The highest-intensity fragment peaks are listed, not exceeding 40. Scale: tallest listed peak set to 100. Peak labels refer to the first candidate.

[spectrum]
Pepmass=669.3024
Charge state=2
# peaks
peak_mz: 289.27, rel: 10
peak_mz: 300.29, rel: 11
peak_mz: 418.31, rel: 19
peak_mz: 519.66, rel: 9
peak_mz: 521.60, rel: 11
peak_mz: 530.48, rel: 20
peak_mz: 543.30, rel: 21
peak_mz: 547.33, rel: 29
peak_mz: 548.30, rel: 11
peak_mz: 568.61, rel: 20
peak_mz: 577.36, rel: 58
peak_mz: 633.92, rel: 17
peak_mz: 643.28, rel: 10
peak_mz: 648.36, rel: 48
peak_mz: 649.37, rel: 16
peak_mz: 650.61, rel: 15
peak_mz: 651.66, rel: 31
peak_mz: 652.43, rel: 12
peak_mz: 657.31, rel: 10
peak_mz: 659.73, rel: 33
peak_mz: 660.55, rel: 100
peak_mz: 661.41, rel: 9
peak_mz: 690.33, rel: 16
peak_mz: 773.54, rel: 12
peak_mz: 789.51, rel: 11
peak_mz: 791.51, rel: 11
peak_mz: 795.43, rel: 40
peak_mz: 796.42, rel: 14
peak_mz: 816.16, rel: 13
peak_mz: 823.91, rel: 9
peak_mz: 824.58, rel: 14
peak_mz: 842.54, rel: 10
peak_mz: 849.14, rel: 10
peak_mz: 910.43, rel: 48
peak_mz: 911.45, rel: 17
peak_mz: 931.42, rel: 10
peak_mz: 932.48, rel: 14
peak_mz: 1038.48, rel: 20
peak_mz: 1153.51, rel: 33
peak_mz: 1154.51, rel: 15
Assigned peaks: [(289.27, "y2+"), (300.29, "b3+"), (418.31, "y3+"), (543.30, "b5+"), (547.33, "y4+"), (548.30, "y4+ isotope"), (577.36, "y9++"), (633.92, "y10++"), (648.36, "y5+"), (649.37, "y5+ isotope"), (660.55, "parent-H2O++"), (690.33, "b6+"), (791.51, "b7+"), (795.43, "y6+"), (796.42, "y6+ isotope"), (910.43, "y7+"), (911.45, "y7+ isotope"), (1038.48, "y8+"), (1153.51, "y9+"), (1154.51, "y9+ isotope")]
Matches:
* ALDQDFTEENR	99%
Formula: C55H84N16O23
Monoisotopic mass: 1336.5895 Da
Mass error: +0.5 ppm
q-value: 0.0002
Observed mass: 1336.590 Da
Order not shown by the fragments: N10-R11

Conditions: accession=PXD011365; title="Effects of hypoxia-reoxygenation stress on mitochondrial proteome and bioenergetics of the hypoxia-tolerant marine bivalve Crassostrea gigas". Source organism: Magallana gigas. Sample details: material: gill mitochondria; extract: phosphoprotein-enriched mitochondrial proteins. The protease here was trypsin. The fragment scans are low resolution (about ±0.5 m/z).